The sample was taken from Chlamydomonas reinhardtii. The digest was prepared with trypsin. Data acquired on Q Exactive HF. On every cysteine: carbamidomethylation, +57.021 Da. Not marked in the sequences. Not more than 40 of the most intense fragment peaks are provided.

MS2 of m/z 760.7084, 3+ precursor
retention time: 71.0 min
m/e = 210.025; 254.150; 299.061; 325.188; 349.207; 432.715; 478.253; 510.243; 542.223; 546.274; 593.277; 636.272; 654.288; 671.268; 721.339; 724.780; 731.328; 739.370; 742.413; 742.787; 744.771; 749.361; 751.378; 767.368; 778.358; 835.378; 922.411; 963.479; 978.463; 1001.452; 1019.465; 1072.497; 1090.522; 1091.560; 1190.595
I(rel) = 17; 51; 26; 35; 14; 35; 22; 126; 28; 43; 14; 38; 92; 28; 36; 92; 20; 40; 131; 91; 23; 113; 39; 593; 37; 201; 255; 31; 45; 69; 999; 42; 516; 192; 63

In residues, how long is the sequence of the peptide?
25 residues long.

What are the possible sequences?
1. GHGDSSLLPVGAVAPSGGGADETTK - very high, 99%

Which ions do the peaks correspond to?
1019.465 is y11; 767.368 is b8; 1090.522 is y12; 922.411 is y10; 835.378 is y9; 1091.560 is b12; 510.243 is y11(2+); 749.361 is b8-H2O; 654.288 is b7; 1001.452 is y11-H2O; 1190.595 is b13; 254.150 is int(PVG); 546.274 is b12(2+); 1072.497 is y12-H2O; 739.370 is a8; 636.272 is b7-H2O; 778.358 is y8; 721.339 is y7; 325.188 is int(PVGA); 432.715 is b9(2+); 963.479 is b10; 478.253 is y4; 593.277 is y5; 349.207 is y3

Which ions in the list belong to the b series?
b7, b8, b9, b10, b12 and b13.

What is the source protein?
AB hydrolase-1 domain-containing protein (CHLRE_12g532200v5, A0A2K3D4X5), residues 20 to 44.

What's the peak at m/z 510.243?
The identity of the m/z 510.243 peak is y11(2+): the last 11 residues (PSGGGADETTK), charge 2+.